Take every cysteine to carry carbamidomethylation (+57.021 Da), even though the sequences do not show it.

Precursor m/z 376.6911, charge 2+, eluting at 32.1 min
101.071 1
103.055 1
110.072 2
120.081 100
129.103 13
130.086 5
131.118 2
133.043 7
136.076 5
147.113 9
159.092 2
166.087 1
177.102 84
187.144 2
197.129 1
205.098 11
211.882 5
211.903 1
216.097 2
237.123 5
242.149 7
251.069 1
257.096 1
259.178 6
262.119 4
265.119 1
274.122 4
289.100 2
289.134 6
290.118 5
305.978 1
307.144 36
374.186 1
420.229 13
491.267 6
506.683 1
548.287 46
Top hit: GFGALCK (0.99)
Elemental formula: C33H53N9O9S
Explained intensity: 88%
Cleavages seen: 5 of 6
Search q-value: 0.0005
Protein: Glycosyl transferase, family 2 (CD630_27760, Q183L3)
Protein positions: 222-228
Precursor neutral mass: 751.368 Da
Residues the ladder does not order: G1-F2
Marked peaks: 147.11 [y1]; 307.14 [y2]; 420.23 [y3]; 491.27 [y4]; 548.29 [y5]; 205.10 [b2]; 262.12 [b3]; 129.10 [y1-H2O]; 130.09 [y1-NH3]; 289.13 [y2-H2O]; 290.12 [y2-NH3]; 177.10 [a2]; 242.15 [int. GAL]; 274.12 [int. LC]; 120.08 [imm F]; 133.04 [imm C(cam)]

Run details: The sample was prepared from Clostridioides difficile 630. Sample details: strain: 630; material: spores; extract: total spore proteins, urea 8 M. Protein digestion was performed with trypsin. Which instrument and fragmentation? Q Exactive HF and HCD.